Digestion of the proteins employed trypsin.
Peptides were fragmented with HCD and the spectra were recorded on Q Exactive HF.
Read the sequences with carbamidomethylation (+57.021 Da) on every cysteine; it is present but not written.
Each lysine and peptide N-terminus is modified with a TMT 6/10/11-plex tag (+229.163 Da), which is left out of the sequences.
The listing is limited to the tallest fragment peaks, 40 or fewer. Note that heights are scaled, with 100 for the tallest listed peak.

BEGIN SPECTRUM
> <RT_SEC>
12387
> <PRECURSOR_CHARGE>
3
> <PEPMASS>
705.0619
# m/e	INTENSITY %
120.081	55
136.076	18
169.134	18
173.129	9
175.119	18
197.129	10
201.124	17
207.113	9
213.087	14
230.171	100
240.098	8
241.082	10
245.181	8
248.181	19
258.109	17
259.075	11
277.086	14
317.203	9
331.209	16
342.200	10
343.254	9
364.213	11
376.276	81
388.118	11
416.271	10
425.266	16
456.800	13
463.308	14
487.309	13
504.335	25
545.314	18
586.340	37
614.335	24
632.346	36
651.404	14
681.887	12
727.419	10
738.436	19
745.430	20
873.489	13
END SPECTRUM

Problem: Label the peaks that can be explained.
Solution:
mz,ion
376.276,y1
504.335,y2
651.404,y3
738.436,y4
317.203,b1
416.271,b2
545.314,b3
632.346,b4
745.430,b5
873.489,b6
487.309,y2-17
614.335,b4-18
727.419,b5-18
173.129,int(SL-28)
201.124,int(SL)
240.098,int(QE-18)
258.109,int(QE)
259.075,int(EM(ox)-18)
277.086,int(EM(ox))
120.081,F immonium
230.171,intact tag

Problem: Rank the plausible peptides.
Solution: SVESLQEM(ox)LLSFQK (confidence 99%)